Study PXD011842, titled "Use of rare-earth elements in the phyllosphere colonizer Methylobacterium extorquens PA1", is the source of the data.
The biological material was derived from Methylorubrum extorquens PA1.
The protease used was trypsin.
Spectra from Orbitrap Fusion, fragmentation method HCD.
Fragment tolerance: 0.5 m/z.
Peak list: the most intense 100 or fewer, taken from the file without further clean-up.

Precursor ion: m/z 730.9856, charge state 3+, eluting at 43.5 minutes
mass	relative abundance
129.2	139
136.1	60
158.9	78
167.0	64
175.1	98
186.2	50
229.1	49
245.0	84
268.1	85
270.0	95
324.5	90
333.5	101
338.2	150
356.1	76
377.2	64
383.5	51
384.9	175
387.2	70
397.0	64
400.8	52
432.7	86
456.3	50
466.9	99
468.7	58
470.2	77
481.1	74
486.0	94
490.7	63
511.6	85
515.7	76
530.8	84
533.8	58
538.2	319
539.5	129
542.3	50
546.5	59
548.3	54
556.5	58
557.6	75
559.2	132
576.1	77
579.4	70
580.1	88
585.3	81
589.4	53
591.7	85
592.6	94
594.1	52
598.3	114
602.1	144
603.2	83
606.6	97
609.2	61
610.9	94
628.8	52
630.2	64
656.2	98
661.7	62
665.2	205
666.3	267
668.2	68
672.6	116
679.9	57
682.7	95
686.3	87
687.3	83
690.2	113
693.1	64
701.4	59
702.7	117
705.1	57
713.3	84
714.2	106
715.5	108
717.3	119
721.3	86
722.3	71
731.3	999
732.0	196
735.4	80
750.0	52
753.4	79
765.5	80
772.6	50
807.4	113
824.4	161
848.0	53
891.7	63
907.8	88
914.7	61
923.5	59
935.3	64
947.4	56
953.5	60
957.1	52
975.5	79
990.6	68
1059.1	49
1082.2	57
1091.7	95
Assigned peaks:
175.1,y(1) +R
338.2,y(2) +Y
466.9,y(3) +E
538.2,y(4) +A
666.3,y(5) +Q
753.4,y(6) +S
824.4,y(7) +A
953.5,y(8) +E
592.6,y(10)(2+) +TE
229.1,b(2) +[Carbamyl]-GK
721.3,b(6)
136.1,imm(Y)
Rank 1: [Carbamyl]-GKTFEDEGTTEEASQAEYR, probability 25%; else GK[Carbamyl]TFEDEGTTEEASQAEYR, probability 20%
Too few site-determining ions to place the modification firmly.